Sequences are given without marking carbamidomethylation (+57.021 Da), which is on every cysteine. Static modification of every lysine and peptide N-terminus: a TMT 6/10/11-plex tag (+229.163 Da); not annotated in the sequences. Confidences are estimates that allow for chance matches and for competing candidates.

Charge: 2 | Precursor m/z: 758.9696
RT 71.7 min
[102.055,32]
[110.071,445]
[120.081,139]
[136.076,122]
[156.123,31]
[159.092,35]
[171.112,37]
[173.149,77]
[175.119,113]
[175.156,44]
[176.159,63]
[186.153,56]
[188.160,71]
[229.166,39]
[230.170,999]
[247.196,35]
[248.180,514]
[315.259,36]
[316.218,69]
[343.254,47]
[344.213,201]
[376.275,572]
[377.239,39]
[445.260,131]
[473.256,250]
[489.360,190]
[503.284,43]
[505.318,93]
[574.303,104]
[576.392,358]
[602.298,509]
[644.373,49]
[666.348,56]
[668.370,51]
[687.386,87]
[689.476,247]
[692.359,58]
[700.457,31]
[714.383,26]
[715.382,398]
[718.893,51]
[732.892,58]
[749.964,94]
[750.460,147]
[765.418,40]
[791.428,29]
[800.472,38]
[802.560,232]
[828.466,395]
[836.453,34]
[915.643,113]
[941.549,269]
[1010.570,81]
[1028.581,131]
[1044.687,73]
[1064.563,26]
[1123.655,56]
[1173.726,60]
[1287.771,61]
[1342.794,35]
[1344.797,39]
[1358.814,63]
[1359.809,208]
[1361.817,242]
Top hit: NEEILLSLK (99%)
Precursor error: -2.1 ppm
Intensity explained: 64%
Bonds covered: 8 of 8
Source protein: Glutathione peroxidase (gpx1b, A0A669D6M3)
Protein positions: 31-39
Taxon: Oreochromis niloticus
Residues the ladder does not order: none
What each peak is:
| m/z | ion |
|---|---|
| 102.055 | Imm-E |
| 230.170 | tag ion |
| 316.218 | a1 |
| 344.213 | b1 |
| 376.275 | y1 |
| 445.260 | a2 |
| 473.256 | b2 |
| 489.360 | y2 |
| 574.303 | a3 |
| 576.392 | y3 |
| 602.298 | b3 |
| 687.386 | a4 |
| 689.476 | y4 |
| 715.382 | b4 |
| 749.964 | precursor-H2O²⁺ |
| 750.460 | precursor-NH3²⁺ |
| 800.472 | a5 |
| 802.560 | y5 |
| 828.466 | b5 |
| 915.643 | y6 |
| 941.549 | b6 |
| 1010.570 | b7-H2O |
| 1028.581 | b7 |
| 1044.687 | y7 |
| 1123.655 | b8-H2O |
| 1173.726 | y8 |

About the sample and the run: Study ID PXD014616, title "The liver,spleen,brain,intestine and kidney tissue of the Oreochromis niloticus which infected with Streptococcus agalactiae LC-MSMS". Species sampled: Oreochromis niloticus niloticus. Sample conditions: fraction: 10. Digestion enzyme: trypsin. Recorded with HCD fragmentation (instrument: Q Exactive).